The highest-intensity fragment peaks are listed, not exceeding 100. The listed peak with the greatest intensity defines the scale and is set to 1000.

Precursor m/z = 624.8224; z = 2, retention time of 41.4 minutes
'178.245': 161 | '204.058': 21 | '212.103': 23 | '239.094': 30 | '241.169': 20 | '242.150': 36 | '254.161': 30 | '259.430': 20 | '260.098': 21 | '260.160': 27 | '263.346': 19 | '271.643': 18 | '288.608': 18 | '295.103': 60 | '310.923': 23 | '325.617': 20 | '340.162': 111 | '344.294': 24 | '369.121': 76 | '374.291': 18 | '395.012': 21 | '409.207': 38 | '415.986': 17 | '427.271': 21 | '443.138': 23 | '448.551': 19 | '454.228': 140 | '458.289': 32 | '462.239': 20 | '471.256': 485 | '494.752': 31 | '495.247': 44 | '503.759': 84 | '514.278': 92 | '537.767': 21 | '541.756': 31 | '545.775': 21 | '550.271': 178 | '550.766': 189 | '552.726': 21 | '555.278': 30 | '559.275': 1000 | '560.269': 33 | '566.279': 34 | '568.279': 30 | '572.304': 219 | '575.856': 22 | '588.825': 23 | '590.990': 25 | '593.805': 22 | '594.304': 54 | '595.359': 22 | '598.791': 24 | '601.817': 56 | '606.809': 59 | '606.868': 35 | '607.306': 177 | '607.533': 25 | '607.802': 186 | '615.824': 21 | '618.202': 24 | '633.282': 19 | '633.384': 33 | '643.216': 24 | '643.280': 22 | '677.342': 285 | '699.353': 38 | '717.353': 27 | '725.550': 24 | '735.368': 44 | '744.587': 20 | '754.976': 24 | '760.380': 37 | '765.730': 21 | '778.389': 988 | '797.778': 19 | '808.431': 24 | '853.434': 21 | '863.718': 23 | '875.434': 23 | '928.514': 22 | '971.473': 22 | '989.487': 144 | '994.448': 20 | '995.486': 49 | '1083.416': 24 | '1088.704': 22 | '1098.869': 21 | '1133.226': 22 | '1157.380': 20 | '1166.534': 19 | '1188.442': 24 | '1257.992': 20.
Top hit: RPPYYTPNQL, 0.99
Chemical formula: C58H85N15O16
Precursor error: +0.3 ppm
Bond coverage: 7 of 9
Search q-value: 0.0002
Organism: Homo sapiens
Precursor neutral mass: 1247.630 Da
Residues the ladder does not order: R1-P2, P3-Y4
Fragment annotation: 212.10 (internal PN), 242.15 (y2-H2O), 254.16 (b2), 260.16 (y2), 340.16 (internal PNQ), 454.23 (y4-NH3), 471.26 (y4), 495.25 (b8²⁺), 514.28 (b4), 550.27 (b9-H2O²⁺), 550.77 (b9-NH3²⁺), 555.28 (y5-NH3), 559.28 (b9²⁺), 572.30 (y5), 615.82 (parent-H2O²⁺), 677.34 (b5), 717.35 (y6-H2O), 735.37 (y6), 760.38 (b6-H2O), 778.39 (b6), 875.43 (b7), 971.47 (b8-H2O), 989.49 (b8), 995.49 (y8)

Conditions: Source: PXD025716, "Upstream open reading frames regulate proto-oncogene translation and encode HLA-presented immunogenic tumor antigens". Species sampled: Homo sapiens. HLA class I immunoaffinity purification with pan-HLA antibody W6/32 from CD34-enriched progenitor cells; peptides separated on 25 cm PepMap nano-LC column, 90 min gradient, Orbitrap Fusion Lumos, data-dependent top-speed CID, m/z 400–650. Experimental condition: material: CD34-enriched hematopoietic progenitor cells from mobilized blood; clinical group: benign (no hematological malignancy); extract: HLA class I peptides (W6/32 immunoaffinity); method: nano-LC-MS/MS, Orbitrap Fusion Lumos, CID, positive. The peptides were analyzed without enzymatic digestion. Fragmentation by CID.